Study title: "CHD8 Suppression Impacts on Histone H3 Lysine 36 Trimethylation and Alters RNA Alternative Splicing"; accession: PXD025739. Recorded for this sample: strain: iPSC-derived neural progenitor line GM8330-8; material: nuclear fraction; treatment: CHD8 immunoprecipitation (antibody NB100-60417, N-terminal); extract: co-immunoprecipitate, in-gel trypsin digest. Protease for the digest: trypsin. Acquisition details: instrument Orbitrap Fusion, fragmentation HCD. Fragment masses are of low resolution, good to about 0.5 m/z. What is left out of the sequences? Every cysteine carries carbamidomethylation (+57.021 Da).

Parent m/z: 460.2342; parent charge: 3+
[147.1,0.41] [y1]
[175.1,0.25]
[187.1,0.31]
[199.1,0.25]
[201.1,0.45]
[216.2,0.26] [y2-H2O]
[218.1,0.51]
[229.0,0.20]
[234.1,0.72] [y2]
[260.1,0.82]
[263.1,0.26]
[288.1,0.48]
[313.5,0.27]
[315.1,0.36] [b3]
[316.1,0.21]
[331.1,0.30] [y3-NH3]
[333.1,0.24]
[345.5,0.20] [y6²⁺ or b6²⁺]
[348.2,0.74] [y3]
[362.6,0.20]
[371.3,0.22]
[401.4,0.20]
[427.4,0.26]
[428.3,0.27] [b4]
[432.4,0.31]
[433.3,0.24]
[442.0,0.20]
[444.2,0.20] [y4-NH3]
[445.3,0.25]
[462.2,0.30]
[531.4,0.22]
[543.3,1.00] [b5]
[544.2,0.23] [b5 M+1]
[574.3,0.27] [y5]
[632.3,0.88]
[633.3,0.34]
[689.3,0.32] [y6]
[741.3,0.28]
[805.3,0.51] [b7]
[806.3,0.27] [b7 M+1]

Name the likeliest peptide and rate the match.
KADLDM[Oxidation]DLLNSK [confident]

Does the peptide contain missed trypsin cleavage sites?
The count is 1, after K1.

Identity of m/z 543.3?
That's b5 at m/z 543.3, in other words the first 5 residues (KADLD), charge 1+.

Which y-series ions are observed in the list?
y1, y2, y3, y5 and y6.

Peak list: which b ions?
b3, b4, b5 and b7.